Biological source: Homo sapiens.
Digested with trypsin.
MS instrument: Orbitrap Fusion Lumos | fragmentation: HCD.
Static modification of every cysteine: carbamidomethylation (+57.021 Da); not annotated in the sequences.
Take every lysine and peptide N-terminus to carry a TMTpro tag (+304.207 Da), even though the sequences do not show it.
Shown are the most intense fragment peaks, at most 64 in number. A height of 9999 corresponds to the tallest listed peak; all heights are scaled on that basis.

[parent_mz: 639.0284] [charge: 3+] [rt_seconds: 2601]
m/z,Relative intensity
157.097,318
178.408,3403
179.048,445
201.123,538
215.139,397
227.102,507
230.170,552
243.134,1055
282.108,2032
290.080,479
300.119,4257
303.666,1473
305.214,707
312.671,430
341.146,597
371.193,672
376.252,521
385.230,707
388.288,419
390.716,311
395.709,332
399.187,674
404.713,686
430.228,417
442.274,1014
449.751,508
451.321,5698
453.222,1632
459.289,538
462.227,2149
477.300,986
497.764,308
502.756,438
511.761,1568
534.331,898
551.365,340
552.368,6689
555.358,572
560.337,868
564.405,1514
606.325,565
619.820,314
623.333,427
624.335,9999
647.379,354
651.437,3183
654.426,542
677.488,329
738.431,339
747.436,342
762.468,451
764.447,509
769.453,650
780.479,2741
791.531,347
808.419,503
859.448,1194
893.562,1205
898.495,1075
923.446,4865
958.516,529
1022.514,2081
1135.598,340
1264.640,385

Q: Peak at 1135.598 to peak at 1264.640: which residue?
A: Observed 129.042, residue mass 129.043, matched to glutamate (E).

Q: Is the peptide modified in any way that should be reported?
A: Yes (oxidation on M3).

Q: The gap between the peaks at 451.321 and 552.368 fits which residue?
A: The step is 101.047; threonine (T) has residue mass 101.048 and matches it.

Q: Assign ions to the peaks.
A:
201.12: internal VT
215.14: internal LE-CO
243.13: internal LE
282.11: internal PSD-H2O
300.12: internal PSD
305.21: whole tag
376.25: b1
399.19: internal PSDV
451.32: y1
459.29: b2-H2O
477.30: b2
552.37: y2
560.34: b3-CH4SO
606.33: b3-H2O
624.34: b3
651.44: y3
762.47: y4-H2O
780.48: y4
808.42: b5
859.45: b6-CH4SO
893.56: y5
923.45: b6
958.52: b7-CH4SO
1022.51: b7
1135.60: b8
1264.64: b9

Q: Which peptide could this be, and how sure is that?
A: ATM[+15.9949]PSDVLEVTK
Match confidence: 99%

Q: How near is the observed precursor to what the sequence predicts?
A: Theory gives m/z 639.0282; the error is then +0.2 ppm.

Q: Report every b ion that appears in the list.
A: b1, b2, b3, b5, b6, b7, b8 and b9.

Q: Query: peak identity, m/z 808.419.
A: m/z 808.419 is b5: the first 5 residues (ATMPS), charge 1+.

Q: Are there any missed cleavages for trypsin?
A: There are none.